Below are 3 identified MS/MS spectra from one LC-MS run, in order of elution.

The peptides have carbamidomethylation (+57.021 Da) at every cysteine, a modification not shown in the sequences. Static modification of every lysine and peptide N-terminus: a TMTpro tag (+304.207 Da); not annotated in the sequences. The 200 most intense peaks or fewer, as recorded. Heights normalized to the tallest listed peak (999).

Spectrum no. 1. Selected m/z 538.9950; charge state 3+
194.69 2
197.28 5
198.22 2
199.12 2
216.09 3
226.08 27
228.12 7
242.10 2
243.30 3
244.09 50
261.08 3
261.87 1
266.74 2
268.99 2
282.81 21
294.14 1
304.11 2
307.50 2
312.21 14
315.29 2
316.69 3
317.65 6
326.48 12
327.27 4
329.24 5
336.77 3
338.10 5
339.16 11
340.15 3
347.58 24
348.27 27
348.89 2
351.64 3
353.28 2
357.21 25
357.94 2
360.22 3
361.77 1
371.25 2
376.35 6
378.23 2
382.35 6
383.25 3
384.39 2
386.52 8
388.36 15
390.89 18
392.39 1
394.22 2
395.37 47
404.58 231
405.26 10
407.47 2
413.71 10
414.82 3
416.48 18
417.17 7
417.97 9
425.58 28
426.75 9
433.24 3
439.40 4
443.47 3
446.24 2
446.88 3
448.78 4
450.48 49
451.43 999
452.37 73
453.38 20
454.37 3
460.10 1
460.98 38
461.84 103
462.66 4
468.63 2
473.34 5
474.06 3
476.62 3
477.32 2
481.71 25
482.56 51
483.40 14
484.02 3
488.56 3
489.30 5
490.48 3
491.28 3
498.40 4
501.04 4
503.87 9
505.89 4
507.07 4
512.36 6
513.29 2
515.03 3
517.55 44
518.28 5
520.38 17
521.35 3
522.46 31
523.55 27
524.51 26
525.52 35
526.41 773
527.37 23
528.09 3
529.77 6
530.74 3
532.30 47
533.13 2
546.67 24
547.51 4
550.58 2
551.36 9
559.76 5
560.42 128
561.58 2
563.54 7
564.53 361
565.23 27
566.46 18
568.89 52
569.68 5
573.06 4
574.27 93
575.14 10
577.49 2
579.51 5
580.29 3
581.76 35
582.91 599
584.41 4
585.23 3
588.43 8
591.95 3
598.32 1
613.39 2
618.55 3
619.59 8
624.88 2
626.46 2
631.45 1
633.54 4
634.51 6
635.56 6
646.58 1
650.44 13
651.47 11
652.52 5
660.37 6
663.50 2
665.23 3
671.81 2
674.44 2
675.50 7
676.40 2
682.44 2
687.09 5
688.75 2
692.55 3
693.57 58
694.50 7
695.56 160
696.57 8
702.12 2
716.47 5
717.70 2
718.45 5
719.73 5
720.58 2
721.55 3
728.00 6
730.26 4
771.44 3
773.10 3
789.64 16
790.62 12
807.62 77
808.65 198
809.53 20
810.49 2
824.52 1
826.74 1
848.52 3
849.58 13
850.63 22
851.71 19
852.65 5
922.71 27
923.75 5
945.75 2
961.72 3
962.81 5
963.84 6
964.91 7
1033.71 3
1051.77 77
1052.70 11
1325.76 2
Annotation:
y(1) 451.43
b(6)++ 526.41
b(7)++ 582.91
y(2) 564.53
y(4)++ 404.58
b(4) 808.65
b(3) 695.56
b(5)++ 461.84
b(7)-H2O++ 574.27
y(4) 807.62
b(6) 1051.77
y(1) isotope 452.37
y(3) 693.57
y(4)-H2O++ 395.37
b(6)-H2O++ 517.55
y(5)++ 460.98
b(5) 922.71
y(3)++ 347.58
y(2)++ 282.81
b(4) isotope 809.53
b(6) isotope 1052.70
b(3) isotope 696.57
y(3) isotope 694.50
b(5) isotope 923.75
ID: VQYLNEIK
How sure: firm, 99%

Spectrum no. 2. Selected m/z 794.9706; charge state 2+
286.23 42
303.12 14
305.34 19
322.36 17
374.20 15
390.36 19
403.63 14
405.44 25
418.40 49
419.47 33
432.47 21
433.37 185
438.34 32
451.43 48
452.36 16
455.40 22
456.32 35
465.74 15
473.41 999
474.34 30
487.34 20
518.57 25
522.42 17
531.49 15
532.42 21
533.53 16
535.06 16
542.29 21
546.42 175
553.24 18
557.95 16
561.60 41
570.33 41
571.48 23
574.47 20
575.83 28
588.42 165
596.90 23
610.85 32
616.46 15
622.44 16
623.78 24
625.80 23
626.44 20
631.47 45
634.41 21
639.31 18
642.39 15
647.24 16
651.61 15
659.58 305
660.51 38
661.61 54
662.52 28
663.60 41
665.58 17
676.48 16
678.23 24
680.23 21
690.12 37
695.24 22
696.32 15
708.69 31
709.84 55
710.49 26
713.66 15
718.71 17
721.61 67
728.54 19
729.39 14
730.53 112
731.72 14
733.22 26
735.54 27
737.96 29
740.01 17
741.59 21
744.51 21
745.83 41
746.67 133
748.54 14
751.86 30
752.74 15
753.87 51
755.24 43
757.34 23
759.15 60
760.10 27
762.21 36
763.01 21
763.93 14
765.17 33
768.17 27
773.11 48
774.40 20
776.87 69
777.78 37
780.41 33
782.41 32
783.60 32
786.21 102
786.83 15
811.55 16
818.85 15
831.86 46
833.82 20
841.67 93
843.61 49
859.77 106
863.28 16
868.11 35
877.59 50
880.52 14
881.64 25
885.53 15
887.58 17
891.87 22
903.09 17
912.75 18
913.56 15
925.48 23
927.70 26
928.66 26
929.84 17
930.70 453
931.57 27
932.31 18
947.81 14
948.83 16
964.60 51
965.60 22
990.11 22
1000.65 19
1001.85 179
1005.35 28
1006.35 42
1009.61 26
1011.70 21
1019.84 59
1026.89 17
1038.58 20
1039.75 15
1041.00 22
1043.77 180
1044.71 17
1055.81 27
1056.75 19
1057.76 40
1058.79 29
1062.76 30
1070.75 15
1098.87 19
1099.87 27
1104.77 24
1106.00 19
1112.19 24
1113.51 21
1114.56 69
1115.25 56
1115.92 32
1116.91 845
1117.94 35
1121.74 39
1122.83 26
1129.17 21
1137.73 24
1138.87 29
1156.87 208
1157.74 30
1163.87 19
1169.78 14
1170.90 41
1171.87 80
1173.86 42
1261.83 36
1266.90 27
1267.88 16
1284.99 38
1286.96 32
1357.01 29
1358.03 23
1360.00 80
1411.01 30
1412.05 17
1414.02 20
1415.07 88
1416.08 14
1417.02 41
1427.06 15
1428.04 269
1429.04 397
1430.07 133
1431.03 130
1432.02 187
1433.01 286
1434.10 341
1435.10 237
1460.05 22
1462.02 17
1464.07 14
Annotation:
y(4) 473.41
b(8) 1116.91
y(9) 930.70
b(3) or y(6) 659.58
y(11) 1156.87
b(1) 433.37
y(10) 1043.77
b(7) 1001.85
b(2) 546.42
y(5) 588.42
b(4) 746.67
y(7) 730.53
b(5) 859.77
p-H2O++ 786.21
b(5)-H2O 841.67
b(11) 1415.07
y(8) 843.61
b(9) 1173.86
b(8) isotope 1117.94
b(10) 1286.96
y(11) isotope 1157.74
y(4) isotope 474.34
y(11)-H2O 1138.87
b(8)-NH3 1099.87
y(9) isotope 931.57
a(2) 518.57
a(1) 405.44
y(10) isotope 1044.71
y(7) isotope 731.72
b(11) isotope 1416.08
ID: QLLSLAAN(deam)GIQR
How sure: firm, 99%

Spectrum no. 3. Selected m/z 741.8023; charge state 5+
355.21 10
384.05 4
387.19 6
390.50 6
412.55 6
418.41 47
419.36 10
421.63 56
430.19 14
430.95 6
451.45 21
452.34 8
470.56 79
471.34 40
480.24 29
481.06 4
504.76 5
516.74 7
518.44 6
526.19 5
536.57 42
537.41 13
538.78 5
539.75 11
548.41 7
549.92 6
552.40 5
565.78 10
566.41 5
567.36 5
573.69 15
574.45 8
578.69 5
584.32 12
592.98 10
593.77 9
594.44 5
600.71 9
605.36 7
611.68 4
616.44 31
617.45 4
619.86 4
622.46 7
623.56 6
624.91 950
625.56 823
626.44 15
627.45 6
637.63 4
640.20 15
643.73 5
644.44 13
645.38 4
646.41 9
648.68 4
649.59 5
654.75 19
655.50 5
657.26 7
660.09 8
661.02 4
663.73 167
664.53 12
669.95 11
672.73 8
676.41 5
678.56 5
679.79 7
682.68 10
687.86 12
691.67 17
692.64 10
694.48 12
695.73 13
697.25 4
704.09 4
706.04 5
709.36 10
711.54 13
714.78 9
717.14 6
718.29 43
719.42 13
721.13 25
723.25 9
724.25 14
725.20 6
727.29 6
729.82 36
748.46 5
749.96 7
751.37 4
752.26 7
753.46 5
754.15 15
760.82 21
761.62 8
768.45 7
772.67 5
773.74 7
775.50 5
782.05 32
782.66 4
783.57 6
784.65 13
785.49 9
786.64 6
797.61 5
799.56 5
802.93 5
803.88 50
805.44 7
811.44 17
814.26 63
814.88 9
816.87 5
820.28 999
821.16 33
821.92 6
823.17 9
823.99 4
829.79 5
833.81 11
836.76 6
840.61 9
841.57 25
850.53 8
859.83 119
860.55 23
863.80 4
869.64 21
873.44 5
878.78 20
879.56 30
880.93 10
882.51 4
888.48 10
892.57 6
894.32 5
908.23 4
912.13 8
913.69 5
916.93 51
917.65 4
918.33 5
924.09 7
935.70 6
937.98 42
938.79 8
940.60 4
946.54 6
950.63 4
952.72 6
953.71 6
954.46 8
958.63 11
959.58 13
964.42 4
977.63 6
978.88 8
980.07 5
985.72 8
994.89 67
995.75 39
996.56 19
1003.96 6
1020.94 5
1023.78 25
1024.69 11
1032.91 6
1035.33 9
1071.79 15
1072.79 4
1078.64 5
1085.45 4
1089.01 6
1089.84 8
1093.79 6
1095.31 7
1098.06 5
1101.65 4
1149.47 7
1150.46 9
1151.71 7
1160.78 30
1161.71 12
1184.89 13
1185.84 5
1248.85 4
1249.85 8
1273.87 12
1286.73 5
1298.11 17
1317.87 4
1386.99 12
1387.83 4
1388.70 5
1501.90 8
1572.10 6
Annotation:
y(7)++ 624.91
b(15)+++ 663.73
b(5) or y(12)++ 859.83
b(15)++ 994.89
y(18)+++ 803.88
b(1) 418.41
b(10)++ 718.29
b(14)++ 937.98
y(10)++ 760.82
y(1) 451.45
b(1) isotope 419.36
y(1) isotope 452.34
ID: IPEQSVLLLHACAHNPTGVDPRPEQW(kyn)K
How sure: good, 85%
Other contenders: none of these, speculative, 15%

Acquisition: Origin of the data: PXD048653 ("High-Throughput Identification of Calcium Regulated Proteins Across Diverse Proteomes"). The material is from Homo sapiens. The sample: strain: HEK293T; material: cell lysate, soluble fraction after heating; treatment: thermal gradient 42-62 °C (PISA). The sample was digested using trypsin. Tandem mass spectra were obtained on Orbitrap Eclipse by means of CID fragmentation. Expect fragment mass errors of up to 0.5 m/z.